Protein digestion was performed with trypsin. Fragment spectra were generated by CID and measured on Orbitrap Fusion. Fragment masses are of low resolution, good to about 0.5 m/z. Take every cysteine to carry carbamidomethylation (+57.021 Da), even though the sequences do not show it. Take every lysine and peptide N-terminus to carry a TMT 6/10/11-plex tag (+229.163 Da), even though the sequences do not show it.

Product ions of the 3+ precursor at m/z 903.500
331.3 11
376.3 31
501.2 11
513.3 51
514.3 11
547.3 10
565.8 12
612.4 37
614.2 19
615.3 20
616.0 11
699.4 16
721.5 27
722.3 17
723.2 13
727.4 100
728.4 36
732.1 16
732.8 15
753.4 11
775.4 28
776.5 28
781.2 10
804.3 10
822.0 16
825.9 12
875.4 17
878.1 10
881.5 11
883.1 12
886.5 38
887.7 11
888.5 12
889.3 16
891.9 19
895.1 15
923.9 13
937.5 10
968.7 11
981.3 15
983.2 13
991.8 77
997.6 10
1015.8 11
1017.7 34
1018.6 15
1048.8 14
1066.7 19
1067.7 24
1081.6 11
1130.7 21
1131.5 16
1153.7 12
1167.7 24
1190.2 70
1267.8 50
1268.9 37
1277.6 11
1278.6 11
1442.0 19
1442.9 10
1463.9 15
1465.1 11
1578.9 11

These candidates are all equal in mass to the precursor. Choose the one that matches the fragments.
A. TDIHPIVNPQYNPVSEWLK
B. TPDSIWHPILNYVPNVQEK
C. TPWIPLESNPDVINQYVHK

Answer: C, TPWIPLESNPDVINQYVHK. b and y ion matches: 5 for A, 7 for B and 21 for C.

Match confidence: 0.99
Interpreted peaks:
y1	376.3
y2	513.3
y3	612.4
y4	775.4
y6	1017.7
y7	1130.7
y7²⁺	565.8
y10	1442.0
y10²⁺	721.5
y12²⁺	822.0
y13²⁺	886.5
y15²⁺	991.8
b1	331.3
b3	614.2
b4	727.4
b6	937.5
b7	1066.7
b8	1153.7
b9	1267.8
b12	1578.9
b12-H2O²⁺	781.2
y16³⁺ or a4	699.4
y2 iso1	514.3
b4 iso1	728.4
y6 iso1	1018.6
y7 iso1	1131.5
b9 iso1	1268.9
y10 iso1	1442.9